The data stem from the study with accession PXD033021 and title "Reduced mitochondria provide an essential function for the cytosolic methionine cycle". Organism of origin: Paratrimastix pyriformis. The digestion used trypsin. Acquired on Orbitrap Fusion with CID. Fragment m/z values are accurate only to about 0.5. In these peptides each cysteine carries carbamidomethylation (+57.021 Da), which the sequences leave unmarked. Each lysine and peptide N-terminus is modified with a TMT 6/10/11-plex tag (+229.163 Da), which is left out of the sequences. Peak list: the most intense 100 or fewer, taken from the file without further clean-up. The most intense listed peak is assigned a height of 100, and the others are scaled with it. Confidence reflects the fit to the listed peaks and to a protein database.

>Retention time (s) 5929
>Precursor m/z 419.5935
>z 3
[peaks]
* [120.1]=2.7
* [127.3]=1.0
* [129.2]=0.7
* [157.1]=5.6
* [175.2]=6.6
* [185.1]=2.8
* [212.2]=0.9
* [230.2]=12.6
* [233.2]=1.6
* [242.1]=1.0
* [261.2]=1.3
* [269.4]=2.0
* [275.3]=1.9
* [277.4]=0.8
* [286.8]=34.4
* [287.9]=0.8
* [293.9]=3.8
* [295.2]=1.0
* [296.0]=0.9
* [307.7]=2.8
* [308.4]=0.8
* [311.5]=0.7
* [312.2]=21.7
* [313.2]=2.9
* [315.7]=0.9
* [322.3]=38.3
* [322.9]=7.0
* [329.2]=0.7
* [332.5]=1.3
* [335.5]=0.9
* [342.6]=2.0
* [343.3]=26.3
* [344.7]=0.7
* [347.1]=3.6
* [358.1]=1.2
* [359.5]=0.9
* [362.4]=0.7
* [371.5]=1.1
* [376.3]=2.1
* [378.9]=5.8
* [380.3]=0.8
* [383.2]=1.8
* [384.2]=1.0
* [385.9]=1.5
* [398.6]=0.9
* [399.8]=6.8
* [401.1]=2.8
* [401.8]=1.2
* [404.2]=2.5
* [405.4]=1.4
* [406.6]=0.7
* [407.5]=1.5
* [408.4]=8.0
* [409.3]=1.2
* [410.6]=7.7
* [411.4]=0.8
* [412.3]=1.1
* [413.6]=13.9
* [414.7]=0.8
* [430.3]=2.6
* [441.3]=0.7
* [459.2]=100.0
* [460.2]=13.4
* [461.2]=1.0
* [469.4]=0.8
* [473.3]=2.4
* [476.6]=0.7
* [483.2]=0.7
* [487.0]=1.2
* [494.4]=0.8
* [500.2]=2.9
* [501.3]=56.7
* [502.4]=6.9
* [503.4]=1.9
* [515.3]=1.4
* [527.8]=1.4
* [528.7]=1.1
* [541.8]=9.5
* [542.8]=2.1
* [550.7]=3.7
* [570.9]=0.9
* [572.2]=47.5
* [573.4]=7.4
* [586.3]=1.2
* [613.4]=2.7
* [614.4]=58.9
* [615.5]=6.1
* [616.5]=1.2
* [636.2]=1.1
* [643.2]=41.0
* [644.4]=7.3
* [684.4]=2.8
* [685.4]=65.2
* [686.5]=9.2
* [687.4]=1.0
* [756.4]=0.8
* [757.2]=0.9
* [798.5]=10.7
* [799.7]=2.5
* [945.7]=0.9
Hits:
* LSAIAIFHR: 0.99
Modifications: only the fixed ones | Chemical formula: C56[13C]4H98N15[15N]O13 | Matched intensity: 83% | Measured neutral mass: 1255.759 Da
Marked peaks: 120.1 (immonium F); 175.2 (y1); 230.2 (y3^2+); 286.8 (y4^2+); 307.7 (b4^2+); 312.2 (y2); 322.3 (y5^2+); 343.3 (b1 or b5^2+); 378.9 (y6^2+); 399.8 (b6^2+); 413.6 (parent-H2O^3+); 430.3 (b2); 459.2 (y3); 460.2 (y3 iso1); 501.3 (b3); 502.4 (b3 iso1); 541.8 (b8^2+); 572.2 (y4); 573.4 (y4 iso1); 614.4 (b4); 615.5 (b4 iso1); 643.2 (y5); 644.4 (y5 iso1); 685.4 (b5); 686.5 (b5 iso1); 798.5 (b6); 799.7 (b6 iso1)